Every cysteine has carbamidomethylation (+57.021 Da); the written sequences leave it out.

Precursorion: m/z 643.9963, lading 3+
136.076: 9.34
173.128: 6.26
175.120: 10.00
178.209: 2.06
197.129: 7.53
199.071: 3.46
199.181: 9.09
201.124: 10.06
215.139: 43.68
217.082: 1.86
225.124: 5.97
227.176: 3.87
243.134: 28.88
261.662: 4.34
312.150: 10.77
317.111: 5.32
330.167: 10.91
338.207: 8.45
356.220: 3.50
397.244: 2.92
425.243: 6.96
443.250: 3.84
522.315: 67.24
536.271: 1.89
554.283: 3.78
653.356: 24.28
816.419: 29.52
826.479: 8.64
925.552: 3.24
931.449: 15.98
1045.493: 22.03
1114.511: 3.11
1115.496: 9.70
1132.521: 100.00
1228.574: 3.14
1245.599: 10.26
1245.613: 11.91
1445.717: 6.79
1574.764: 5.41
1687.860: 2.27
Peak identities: 175.120 (y1 +R), 522.315 (y4 +PLH), 261.662 (y4 2+), 653.356 (y5 +M), 816.419 (y6 +Y), 931.449 (y7 +D), 1045.493 (y8 +N), 1132.521 (y9 +S), 1245.599 (y10 +I), 1445.717 (y12 +SL), 1574.764 (y13 +E), 1687.860 (y14 +L), 243.134 (b2 +EL), 356.220 (b3 +L), 1114.511 (y9-H2O), 1115.496 (y9-NH3), 1228.574 (y10-NH3), 225.124 (b2-H2O), 338.207 (b3-H2O), 554.283 (b5-H2O), 215.139 (a2), 173.128 (internal SL-CO), 199.071 (internal ES-H2O), 199.181 (internal LL-CO), 201.124 (internal SL), 217.082 (internal ES), 227.176 (internal LL), 317.111 (internal SND), 330.167 (internal LES), 443.250 (internal LLES), 136.076 (immonium Y)
Peptide matches:
1) ELLESLISNDYMPLHR	0.99
Theoretical neutral mass: 1928.9666 Da
Share of listed intensity explained: 89%
Protein match: CCR4-NOT transcription complex subunit 11 (LOC113502199, A0A7E5WFH6)
Stretches of unproven order: E1-L2, S5-L6, P13-H15

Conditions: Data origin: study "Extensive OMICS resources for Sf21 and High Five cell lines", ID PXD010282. Organisms in this study: Spodoptera frugiperda and Trichoplusia ni. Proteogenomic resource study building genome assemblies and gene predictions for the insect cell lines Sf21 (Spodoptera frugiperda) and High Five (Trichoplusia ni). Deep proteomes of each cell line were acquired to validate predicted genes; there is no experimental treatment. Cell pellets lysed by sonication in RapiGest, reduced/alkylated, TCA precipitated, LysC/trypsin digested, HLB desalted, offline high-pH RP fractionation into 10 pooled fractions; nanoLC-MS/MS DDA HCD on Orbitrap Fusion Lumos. Sample details: strain: High Five; material: cells; extract: tryptic peptides, high pH reversed-phase prefractionated; method: MaxQuant Andromeda peak list, HCD FTMS. Protease: trypsin. Fragment peaks have been charge-reduced to 1+ wherever their charge could be determined.